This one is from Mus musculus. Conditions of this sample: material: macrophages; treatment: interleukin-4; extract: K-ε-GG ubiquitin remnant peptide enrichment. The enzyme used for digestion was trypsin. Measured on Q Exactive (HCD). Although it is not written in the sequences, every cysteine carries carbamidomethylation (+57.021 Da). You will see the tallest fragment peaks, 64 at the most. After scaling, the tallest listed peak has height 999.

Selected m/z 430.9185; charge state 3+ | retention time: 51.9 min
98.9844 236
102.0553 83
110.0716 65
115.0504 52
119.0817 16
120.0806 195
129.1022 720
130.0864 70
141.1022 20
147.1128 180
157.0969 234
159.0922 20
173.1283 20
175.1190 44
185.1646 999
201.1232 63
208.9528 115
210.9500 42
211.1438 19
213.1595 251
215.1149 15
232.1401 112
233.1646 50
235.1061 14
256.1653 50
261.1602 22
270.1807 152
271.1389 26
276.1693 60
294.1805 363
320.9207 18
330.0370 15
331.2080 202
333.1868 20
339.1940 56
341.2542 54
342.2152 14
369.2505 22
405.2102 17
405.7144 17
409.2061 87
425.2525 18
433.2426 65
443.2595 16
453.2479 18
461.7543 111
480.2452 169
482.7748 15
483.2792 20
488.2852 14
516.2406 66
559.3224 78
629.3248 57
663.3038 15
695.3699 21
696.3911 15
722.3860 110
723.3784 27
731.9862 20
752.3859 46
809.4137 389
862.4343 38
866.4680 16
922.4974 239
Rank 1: LVGVLSK[GG]ADFK - 0.99
Molecular formula: C59H99N15O17
Calculated mass: 1289.7343 Da
Matched intensity: 73%
Source protein: Importin subunit alpha-1 (Kpna2, P52293)
Organism: Mus musculus
Termini: one end was not made by the enzyme
Residues whose order the peaks leave open: L1-V2
Assigned peaks:
98.9844 236 ?
102.0553 83 ?
110.0716 65 ?
115.0504 52 ?
119.0817 16 ?
120.0806 195 Imm-F
129.1022 720 y1-H2O
130.0864 70 y1-NH3
141.1022 20 ?
147.1128 180 y1
157.0969 234 int(VG)
159.0922 20 ?
173.1283 20 int(LS-CO)
175.1190 44 ?
185.1646 999 a2
201.1232 63 int(LS)
208.9528 115 ?
210.9500 42 ?
211.1438 19 ?
213.1595 251 b2
215.1149 15 ?
232.1401 112 ?
233.1646 50 ?
235.1061 14 ?
256.1653 50 int(VGV)
261.1602 22 ?
270.1807 152 b3
271.1389 26 ?
276.1693 60 y2-H2O
294.1805 363 y2
320.9207 18 ?
330.0370 15 ?
331.2080 202 ?
333.1868 20 ?
339.1940 56 ?
341.2542 54 a4
342.2152 14 ?
369.2505 22 b4
405.2102 17 y6^2
405.7144 17 y6^2 13C
409.2061 87 y3
425.2525 18 int(LSK[GG]-H2O)
433.2426 65 ?
443.2595 16 int(LSK[GG])
453.2479 18 ?
461.7543 111 y7^2
480.2452 169 y4
482.7748 15 ?
483.2792 20 ?
488.2852 14 ?
516.2406 66 int(SK[GG]AD)
559.3224 78 ?
629.3248 57 ?
663.3038 15 ?
695.3699 21 ?
696.3911 15 ?
722.3860 110 y5
723.3784 27 ?
731.9862 20 ?
752.3859 46 ?
809.4137 389 y6
862.4343 38 ?
866.4680 16 ?
922.4974 239 y7